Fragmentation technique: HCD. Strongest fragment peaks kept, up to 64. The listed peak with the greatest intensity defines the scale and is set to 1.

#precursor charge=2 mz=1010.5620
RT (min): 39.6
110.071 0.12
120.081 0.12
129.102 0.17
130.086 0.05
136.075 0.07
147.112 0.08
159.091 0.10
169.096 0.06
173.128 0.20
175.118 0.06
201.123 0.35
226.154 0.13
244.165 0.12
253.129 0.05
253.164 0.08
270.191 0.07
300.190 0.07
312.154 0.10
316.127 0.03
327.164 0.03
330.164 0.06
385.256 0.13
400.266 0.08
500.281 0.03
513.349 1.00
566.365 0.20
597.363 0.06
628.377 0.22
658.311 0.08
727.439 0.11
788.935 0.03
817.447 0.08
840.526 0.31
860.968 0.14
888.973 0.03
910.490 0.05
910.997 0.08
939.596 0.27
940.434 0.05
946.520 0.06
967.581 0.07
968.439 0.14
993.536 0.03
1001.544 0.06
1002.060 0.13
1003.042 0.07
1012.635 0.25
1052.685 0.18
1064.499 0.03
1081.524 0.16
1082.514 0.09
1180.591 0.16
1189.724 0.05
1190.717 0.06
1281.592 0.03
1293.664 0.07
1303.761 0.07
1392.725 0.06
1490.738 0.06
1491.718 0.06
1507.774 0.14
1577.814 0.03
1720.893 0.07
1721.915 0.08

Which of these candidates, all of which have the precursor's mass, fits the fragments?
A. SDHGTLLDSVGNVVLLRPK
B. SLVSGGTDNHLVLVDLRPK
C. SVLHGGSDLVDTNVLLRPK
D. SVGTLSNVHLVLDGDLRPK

SLVSGGTDNHLVLVDLRPK, labeled B.

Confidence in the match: 99%
Peak assignments: immonium H = 110.071, y1-18 = 129.102, y1-17 = 130.086, y1 = 147.112, a2 = 173.128, b2 = 201.123, y2-18 = 226.154, y2 = 244.165, internal LR = 270.191, b3 = 300.190, y3 = 400.266, y4 = 513.349, y5 = 628.377, y6 = 727.439, y14^2+ = 788.935, y15^2+ = 817.447, y7 = 840.526, y16^2+ = 860.968, b17^2+ = 888.973, y17^2+ = 910.490, y17^2+ isotope = 910.997, y8 = 939.596, b10 = 968.439, parent-18^2+ = 1001.544, parent-17^2+ = 1002.060, y9 = 1052.685, b11-17 = 1064.499, b11 = 1081.524, b12 = 1180.591, y10 = 1189.724, y10 isotope = 1190.717, b13 = 1293.664, y11 = 1303.761, b14 = 1392.725, b15-17 = 1490.738, b15 = 1507.774